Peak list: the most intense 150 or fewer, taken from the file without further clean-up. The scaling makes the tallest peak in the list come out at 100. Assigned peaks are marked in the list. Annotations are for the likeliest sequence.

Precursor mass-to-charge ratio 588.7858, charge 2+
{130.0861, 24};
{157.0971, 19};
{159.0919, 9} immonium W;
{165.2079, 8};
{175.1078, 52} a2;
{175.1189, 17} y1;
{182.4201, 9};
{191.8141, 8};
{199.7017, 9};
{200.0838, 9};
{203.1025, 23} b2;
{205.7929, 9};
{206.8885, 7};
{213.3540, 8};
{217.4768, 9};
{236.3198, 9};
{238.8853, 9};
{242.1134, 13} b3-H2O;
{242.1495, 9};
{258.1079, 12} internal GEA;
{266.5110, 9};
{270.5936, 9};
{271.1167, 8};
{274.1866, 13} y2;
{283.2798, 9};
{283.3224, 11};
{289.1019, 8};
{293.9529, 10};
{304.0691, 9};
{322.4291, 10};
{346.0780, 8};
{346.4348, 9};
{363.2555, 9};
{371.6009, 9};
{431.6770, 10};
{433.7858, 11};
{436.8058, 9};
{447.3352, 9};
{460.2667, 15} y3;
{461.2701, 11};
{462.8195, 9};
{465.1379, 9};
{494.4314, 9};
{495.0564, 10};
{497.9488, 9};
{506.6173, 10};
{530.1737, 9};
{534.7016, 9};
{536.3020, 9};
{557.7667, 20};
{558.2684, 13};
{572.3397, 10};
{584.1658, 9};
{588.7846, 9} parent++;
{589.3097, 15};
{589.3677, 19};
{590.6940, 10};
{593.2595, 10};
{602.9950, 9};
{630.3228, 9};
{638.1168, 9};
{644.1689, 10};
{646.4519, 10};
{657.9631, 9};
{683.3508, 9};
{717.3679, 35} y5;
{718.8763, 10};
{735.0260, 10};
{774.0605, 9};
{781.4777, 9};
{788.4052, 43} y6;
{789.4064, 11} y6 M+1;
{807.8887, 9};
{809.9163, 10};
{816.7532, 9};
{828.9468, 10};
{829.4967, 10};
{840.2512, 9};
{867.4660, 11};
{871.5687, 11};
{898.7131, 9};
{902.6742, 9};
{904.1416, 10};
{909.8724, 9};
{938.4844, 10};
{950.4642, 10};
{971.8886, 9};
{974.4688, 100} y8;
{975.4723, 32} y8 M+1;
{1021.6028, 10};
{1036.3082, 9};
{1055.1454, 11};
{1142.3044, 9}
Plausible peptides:
1. TTGEAQEWVR | 99%
Molecular formula: C50H77N15O18
Precursor error: -0.0 ppm
Share of listed intensity explained: 33%
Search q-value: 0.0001
Measured neutral mass: 1175.557 Da
Residues whose order the peaks leave open: G3-E4, Q6-E7

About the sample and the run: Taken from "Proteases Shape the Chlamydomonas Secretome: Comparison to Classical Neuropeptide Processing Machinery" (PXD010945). Organism of origin: Chlamydomonas reinhardtii. Recorded for this sample: material: soluble secretome of mating gametes; extract: SDS-PAGE gel slice, tryptic digest. Digestion enzyme: trypsin. MS/MS acquired on Orbitrap Fusion.